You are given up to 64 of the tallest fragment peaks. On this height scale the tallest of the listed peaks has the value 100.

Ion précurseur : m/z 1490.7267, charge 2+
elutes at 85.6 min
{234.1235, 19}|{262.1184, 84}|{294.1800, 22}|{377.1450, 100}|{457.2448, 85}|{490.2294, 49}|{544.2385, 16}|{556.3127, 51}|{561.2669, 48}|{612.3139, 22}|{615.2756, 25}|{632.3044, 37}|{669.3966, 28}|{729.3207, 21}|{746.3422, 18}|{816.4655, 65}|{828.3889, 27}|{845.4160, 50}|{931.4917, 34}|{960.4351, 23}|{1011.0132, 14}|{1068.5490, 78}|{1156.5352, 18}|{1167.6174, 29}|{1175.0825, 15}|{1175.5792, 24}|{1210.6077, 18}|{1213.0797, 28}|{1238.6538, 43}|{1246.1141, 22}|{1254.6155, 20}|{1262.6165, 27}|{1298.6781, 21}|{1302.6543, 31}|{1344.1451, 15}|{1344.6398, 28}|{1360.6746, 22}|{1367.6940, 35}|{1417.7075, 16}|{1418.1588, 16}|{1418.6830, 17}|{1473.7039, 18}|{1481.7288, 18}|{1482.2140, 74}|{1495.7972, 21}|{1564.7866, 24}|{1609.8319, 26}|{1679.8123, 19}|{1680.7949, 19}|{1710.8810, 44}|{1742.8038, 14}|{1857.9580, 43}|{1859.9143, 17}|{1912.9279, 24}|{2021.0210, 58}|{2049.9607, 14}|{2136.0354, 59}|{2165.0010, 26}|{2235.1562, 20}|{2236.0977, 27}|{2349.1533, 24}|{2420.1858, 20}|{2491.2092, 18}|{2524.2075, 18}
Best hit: NFDIAANVDYFTNKEAVHDFLVYFK, high, 99%
Backbone bonds with an ion: 22 of 24 | Order taken from the database: N1-F2, F24-K25
Ion assignments: 234.1235 = a2, 262.1184 = b2, 294.1800 = y2, 377.1450 = b3, 457.2448 = y3, 490.2294 = b4, 544.2385 = b5-NH3, 556.3127 = y4, 561.2669 = b5, 615.2756 = b6-NH3, 632.3044 = b6, 669.3966 = y5, 729.3207 = b7-NH3, 746.3422 = b7, 816.4655 = y6, 828.3889 = b8-NH3, 845.4160 = b8, 931.4917 = y7, 960.4351 = b9, 1011.0132 = y16++, 1068.5490 = y8, 1156.5352 = b20++, 1167.6174 = y9, 1175.0825 = y19++, 1175.5792 = y19++ M+1, 1210.6077 = y20++, 1213.0797 = b21++, 1238.6538 = y10, 1246.1141 = y21++, 1262.6165 = b22++, 1302.6543 = y22++, 1344.1451 = b23++, 1344.6398 = b23++ M+1, 1367.6940 = y11, 1481.7288 = precursor-H2O++, 1482.2140 = precursor-NH3++, 1495.7972 = y12, 1609.8319 = y13, 1710.8810 = y14, 1742.8038 = b15, 1857.9580 = y15, 1912.9279 = b17, 2021.0210 = y16, 2049.9607 = b18, 2136.0354 = y17, 2165.0010 = b19, 2349.1533 = y19, 2420.1858 = y20, 2491.2092 = y21, 2524.2075 = b22

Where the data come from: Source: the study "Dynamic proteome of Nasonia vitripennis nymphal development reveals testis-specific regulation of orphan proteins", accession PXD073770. The specimen is from Nasonia vitripennis. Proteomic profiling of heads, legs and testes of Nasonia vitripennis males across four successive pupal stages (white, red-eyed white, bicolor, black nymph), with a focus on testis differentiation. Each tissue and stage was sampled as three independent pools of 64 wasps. The protease here was trypsin. Instrument | Q Exactive HF.